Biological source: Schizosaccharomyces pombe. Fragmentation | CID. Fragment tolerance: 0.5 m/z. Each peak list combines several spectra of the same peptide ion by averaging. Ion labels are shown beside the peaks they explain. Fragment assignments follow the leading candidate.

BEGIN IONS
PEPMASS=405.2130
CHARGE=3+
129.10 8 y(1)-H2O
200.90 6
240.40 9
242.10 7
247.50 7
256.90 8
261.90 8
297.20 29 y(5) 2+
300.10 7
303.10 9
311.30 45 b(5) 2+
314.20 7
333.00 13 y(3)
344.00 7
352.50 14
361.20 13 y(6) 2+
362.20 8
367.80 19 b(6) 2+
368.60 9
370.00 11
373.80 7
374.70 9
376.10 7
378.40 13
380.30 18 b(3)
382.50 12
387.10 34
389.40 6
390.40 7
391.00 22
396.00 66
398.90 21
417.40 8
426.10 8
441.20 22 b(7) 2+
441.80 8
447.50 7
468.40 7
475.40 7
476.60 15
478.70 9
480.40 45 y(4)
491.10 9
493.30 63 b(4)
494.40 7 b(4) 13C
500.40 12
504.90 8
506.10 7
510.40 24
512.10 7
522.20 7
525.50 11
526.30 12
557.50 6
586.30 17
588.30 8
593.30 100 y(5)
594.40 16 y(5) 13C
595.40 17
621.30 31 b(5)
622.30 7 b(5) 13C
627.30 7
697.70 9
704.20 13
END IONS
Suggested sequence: HIEIQLM[+15.9949]ADK
Posterior probability: 99%
PTMs: oxidation on M7
Elemental formula: C52H88N14O17S
Monoisotopic mass: 1212.6173 Da
Share of listed intensity explained: 44%
Source protein: Pyruvate carboxylase (pyr1, Q9UUE1)
Taxon: Schizosaccharomyces pombe
Stretches of unproven order: H1-E3, A8-K10